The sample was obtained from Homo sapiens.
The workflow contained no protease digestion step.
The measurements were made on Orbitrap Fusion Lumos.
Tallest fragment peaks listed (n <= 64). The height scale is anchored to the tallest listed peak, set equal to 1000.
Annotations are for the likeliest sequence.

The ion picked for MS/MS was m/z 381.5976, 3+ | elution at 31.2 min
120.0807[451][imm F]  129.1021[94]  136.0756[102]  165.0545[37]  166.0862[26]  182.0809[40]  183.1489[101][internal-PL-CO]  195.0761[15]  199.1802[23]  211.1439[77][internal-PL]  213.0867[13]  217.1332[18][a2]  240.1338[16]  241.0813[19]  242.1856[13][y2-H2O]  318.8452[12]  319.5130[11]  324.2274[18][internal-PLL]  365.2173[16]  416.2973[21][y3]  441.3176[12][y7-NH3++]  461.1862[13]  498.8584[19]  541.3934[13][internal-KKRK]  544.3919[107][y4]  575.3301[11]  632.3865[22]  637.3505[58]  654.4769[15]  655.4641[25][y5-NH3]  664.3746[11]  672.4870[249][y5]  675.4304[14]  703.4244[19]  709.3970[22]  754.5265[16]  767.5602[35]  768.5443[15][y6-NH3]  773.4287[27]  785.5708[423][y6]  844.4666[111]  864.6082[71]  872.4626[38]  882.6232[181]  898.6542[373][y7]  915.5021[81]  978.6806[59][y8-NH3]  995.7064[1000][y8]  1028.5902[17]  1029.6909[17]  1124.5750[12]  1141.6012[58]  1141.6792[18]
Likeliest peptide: FPLLKKRKL
Estimated probability: 0.99
Calculated monoisotopic mass: 1141.7699 Da | Mass error: +0.9 ppm | Explained intensity: 69% | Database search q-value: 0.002 | Protein match: Activity-dependent neuroprotector homeobox protein (ADNP, Q9H2P0) | Species: Homo sapiens | Observed mass: 1141.771 Da